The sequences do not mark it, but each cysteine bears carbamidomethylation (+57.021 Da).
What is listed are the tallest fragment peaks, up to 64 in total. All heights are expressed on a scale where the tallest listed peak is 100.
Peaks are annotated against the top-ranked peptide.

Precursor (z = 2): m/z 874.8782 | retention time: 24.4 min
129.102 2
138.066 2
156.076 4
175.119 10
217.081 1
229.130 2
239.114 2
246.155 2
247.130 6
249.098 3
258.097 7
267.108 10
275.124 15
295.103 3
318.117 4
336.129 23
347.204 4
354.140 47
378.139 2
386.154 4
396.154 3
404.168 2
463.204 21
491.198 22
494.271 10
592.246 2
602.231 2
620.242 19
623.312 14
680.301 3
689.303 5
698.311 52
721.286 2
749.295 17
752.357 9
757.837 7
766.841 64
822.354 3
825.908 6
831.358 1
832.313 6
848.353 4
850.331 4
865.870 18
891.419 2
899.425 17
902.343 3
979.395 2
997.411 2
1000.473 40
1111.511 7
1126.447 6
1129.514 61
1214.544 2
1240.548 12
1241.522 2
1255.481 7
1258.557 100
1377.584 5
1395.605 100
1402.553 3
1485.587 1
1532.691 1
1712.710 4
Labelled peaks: y1 +R = 175.119; y2 +A = 246.155; y3 +T = 347.204; y4 +F = 494.271; y5 +E = 623.312; y6 +E = 752.357; y7 +F = 899.425; y8 +T = 1000.473; y9 +E = 1129.514; y10 +E = 1258.557; y11 +H = 1395.605; y11^2+ = 698.311; y12^2+ +H = 766.841; y13^2+ +E = 831.358; b2 +SE = 217.081; b3 +H = 354.140; b4 +H = 491.198; b5 +E = 620.242; b7 +ET = 850.331; b9 +FE = 1126.447; b10 +E = 1255.481; b11 +F = 1402.553; y2-NH3 = 229.130; y9-H2O = 1111.511; y10-H2O = 1240.548; y10-NH3 = 1241.522; y11-H2O^2+ = 689.303; y12-H2O^2+ = 757.837; y13-H2O^2+ = 822.354; b3-H2O = 336.129; b5-H2O = 602.231; b7-H2O = 832.313; b8-H2O = 979.395; b12-H2O = 1485.587; a4 = 463.204; a5 = 592.246; parent-H2O^2+ = 865.870; int(EH-CO) = 239.114; int(HH-CO) = 247.130; int(EH-H2O) = 249.098; int(EH) = 267.108; int(HH) = 275.124; int(HEE-H2O) = 378.139; int(EHH-H2O) = 386.154; int(HEE) = 396.154; int(EHH) = 404.168
Call: SEHHEETFEEFTAR, 99%
Mods: none; Formula: C75H105N21O28; Matched intensity: 91%; Stretches of unproven order: none

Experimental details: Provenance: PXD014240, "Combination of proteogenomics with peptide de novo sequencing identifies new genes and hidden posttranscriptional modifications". The sample was sourced from Sordaria macrospora. The sample: strain: R19027 (wild type); genotype: wild type; genome: PRJNA391581; material: mycelium; time: 7 days; medium: BMM liquid medium; method: trypsin digestion, pH 8. Proteolytic enzyme: trypsin.